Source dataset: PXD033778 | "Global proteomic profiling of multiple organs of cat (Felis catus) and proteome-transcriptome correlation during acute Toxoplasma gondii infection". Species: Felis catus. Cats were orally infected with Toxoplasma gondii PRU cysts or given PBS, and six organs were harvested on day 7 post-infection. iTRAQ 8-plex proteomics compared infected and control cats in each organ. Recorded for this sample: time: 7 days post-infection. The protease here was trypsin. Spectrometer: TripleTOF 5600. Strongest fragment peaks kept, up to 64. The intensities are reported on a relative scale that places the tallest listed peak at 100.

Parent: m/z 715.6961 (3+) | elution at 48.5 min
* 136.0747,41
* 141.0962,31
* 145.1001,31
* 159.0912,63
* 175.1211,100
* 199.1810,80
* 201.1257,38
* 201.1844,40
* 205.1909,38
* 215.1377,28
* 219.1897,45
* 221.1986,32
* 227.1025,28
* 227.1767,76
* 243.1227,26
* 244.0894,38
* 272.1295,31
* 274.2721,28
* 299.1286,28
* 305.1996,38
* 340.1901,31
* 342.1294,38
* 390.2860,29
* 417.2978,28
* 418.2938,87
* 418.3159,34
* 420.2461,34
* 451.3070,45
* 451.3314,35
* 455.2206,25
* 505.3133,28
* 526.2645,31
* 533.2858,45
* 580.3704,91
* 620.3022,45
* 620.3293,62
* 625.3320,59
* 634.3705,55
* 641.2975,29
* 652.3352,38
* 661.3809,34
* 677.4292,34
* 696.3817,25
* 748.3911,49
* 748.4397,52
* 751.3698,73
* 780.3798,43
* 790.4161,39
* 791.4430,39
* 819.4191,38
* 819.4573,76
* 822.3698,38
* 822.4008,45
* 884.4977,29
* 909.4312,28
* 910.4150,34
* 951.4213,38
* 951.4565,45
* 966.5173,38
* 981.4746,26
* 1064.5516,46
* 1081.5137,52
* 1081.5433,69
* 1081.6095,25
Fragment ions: {"175.12": "y1 +R", "533.29": "y4 +MLN", "620.33": "y5 +S", "751.37": "y6 +M", "822.40": "y7 +A", "951.42": "y8 +E", "418.29": "b1 +[+304.2054]-L", "634.37": "b3 +SE", "819.46": "b5 +NA", "966.52": "b6 +F", "1081.54": "b7 +D"}
Matches:
1. [+304.2054]-LSENAFDLEAMSMLNR (prob. 0.99)
Formula: C84[13C]7H149N24[15N]O30S2; Monoisotopic mass: 2144.0549 Da; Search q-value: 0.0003; Residues whose order the peaks leave open: S2-E3, N4-A5, M13-N15